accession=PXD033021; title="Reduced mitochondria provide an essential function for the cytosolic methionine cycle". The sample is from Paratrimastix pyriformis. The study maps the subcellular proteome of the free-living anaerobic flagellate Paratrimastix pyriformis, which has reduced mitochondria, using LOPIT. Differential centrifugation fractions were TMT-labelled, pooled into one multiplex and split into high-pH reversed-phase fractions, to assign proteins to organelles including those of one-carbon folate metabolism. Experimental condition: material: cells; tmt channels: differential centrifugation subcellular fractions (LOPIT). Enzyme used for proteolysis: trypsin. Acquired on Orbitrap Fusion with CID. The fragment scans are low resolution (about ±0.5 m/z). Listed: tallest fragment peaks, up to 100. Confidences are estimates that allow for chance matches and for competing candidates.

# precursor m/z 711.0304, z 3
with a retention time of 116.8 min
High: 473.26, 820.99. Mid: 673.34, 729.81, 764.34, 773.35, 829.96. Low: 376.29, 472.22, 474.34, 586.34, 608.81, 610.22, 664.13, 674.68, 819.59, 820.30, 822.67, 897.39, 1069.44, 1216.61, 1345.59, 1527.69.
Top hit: [+229.1629]-C[+57.0215]GYTGEDGFEISIPK[+229.1629] 99%
Formula: C89[13C]8H149N19[15N]2O30S
Share of listed intensity explained: 94%
Bonds covered: 8 of 14
Order not shown by the fragments: C1-Y3, T4-E6, D7-G8, F9-E10
Interpreted peaks: 376.29 [y1], 473.26 [y2], 474.34 [y2 isotope], 586.34 [y3], 610.22 [b3], 673.34 [y4 or b10++], 729.81 [b11++], 764.34 [b12-H2O++], 773.35 [b12++], 820.99 [b13-H2O++], 829.96 [b13++], 897.39 [b6], 1069.44 [b8], 1345.59 [b10], 1527.69 [b12-H2O]